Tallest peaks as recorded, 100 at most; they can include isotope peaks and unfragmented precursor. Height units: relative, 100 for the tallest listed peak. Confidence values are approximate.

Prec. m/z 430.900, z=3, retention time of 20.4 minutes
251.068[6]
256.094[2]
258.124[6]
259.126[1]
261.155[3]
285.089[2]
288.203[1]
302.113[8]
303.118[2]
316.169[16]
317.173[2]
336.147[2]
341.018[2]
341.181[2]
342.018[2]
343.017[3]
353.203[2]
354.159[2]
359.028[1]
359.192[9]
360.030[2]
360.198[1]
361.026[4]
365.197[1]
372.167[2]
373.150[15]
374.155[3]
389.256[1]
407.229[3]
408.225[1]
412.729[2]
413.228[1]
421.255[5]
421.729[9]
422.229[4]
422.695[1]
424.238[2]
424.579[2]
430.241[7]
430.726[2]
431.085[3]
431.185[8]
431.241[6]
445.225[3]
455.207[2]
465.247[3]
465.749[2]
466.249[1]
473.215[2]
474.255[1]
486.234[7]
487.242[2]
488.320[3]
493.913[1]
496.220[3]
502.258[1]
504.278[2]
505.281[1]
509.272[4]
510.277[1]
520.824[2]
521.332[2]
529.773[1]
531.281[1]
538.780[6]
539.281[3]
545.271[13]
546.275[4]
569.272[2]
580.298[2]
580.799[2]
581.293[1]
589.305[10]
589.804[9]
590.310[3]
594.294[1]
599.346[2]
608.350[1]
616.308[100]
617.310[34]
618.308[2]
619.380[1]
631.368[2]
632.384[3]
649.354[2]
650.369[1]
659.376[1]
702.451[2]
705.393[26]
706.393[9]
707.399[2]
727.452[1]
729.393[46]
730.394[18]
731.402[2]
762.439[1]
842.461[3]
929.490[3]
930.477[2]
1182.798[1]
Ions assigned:
- y3, 261.155
- y7(2+), 353.203
- y4, 408.225
- y8-18(2+), 412.729
- y8-18(2+) M+1, 413.228
- y8(2+), 421.729
- y8(2+) M+1, 422.229
- y9(2+), 465.247
- y9(2+) M+1, 465.749
- y9(2+) M+2, 466.249
- y5, 509.272
- y5 M+1, 510.277
- y10-18(2+), 529.773
- y10(2+), 538.780
- y10(2+) M+1, 539.281
- y11-18(2+), 580.298
- y11-18(2+) M+1, 580.799
- y11(2+), 589.305
- y11(2+) M+1, 589.804
- y11(2+) M+2, 590.310
- y6, 608.350
- y7, 705.393
- y7 M+1, 706.393
- y7 M+2, 707.399
- y8, 842.461
- y9, 929.490
Possible peptides:
  ITFSHPVTFGGK, probability 99%
Formula: C61H91N15O16 | Monoisotopic mass: 1289.6768 Da | Backbone bonds with an ion: 9 of 11 | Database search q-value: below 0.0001 | Precursor neutral mass: 1289.678 Da | Stretches of unproven order: G10-K12
Probably co-isolated: MLAWDPK (2+, m/z 430.72): b3 316.169, y3 359.192, y4 545.271, y5 616.308, y6 729.393

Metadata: Species of origin: Myxococcus xanthus. Experimental condition: material: cells; treatment: biotin 100 µM and cephalexin 35 µg/ml; time: 4 h; medium: 1% CTT liquid medium; extract: streptavidin enrichment of biotinylated proteins, on-bead tryptic digest. Digested with trypsin. MS/MS on Orbitrap Exploris 480, fragmentation by HCD.